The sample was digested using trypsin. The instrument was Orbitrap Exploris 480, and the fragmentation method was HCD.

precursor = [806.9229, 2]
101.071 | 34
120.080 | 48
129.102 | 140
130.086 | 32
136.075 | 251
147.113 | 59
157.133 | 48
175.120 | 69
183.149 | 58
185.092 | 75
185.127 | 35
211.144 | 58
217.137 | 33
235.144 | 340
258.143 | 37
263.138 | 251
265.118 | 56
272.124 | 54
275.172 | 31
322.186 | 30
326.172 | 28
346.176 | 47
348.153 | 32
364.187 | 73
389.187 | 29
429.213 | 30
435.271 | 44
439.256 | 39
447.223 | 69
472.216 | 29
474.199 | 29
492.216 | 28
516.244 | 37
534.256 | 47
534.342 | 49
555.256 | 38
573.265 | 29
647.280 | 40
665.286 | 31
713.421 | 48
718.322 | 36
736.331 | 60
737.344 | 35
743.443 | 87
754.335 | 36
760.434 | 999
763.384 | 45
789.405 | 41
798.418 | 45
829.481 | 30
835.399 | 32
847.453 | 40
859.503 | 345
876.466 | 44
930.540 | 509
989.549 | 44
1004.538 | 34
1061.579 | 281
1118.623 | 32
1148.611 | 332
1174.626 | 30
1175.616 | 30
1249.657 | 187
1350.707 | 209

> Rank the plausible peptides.
VYTTSMAVPEVLFR
How sure: high
Close rivals: none in contention

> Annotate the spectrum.
175.120 y(1), 322.186 y(2), 435.271 y(3), 534.342 y(4), 760.434 y(6), 859.503 y(7), 930.540 y(8), 1061.579 y(9), 1148.611 y(10), 1249.657 y(11), 1350.707 y(12), 263.138 b(2), 364.187 b(3), 346.176 b(3)-H2O, 447.223 b(4)-H2O, 534.256 b(5)-H2O, 736.331 b(7)-H2O, 835.399 b(8)-H2O, 235.144 a(2), 265.118 YT internal, 326.172 VPE internal, 389.187 SMAV internal, 439.256 PEVL internal, 120.080 imm(F), 136.075 imm(Y)

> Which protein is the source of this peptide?
SusD family protein (BILFYP9_02510, A0A6N2VJM3, Bacteroides intestinalis), residues 265 to 278 (other genes whose proteins hold it: 5).